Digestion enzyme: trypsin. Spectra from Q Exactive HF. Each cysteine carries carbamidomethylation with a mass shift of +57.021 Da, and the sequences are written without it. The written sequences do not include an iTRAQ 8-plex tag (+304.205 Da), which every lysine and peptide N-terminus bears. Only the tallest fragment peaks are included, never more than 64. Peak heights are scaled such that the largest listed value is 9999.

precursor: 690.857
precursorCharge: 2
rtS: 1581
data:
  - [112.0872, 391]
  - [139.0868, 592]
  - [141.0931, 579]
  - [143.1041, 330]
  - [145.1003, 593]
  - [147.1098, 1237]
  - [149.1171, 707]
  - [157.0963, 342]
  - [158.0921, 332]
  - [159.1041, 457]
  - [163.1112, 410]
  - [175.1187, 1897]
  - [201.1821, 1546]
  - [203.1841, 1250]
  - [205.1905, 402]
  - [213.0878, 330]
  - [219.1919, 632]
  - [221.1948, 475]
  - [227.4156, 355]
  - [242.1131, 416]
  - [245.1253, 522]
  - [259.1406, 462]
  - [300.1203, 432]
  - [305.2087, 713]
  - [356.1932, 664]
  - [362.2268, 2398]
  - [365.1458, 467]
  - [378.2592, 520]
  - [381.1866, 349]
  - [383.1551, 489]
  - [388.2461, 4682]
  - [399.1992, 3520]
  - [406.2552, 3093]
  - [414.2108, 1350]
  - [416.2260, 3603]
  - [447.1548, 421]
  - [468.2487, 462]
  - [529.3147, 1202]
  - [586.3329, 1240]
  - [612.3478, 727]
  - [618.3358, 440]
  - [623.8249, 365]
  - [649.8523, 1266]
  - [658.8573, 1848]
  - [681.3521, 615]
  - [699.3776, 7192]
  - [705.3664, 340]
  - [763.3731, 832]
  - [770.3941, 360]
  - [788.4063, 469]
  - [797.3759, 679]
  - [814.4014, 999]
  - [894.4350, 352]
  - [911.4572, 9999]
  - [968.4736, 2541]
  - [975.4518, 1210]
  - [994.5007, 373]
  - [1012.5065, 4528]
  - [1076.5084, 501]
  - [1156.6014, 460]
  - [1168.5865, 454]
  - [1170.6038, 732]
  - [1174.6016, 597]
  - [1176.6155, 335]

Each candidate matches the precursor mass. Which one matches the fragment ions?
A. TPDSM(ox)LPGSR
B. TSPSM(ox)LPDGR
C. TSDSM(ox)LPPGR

TPDSM(ox)LPGSR (A).

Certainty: 99%
Labelled peaks: 911.4572 (y9-CH4SO+) | 699.3776 (y7-CH4SO+) | 416.2260 (y4+) | 399.1992 (y4-NH3+) | 406.2552 (b1+) | 175.1187 (y1+) | 658.8573 (precursor-CH4SO++) | 975.4518 (y9+) | 529.3147 (y5+) | 814.4014 (y8-CH4SO+) | 763.3731 (y7+) | 612.3478 (y6-CH4SO+) | 305.2087 (whole tag) | 245.1253 (y2-NH3+) | 378.2592 (a1+) | 788.4063 (b5-CH4SO+) | 618.3358 (b3+) | 300.1203 (int(PDS)) | 447.1548 (int(PDSM(ox))) | 242.1131 (int(PGS)) | 112.0872 (imm R-NH3) | 705.3664 (b4+) | 158.0921 (y1-NH3+)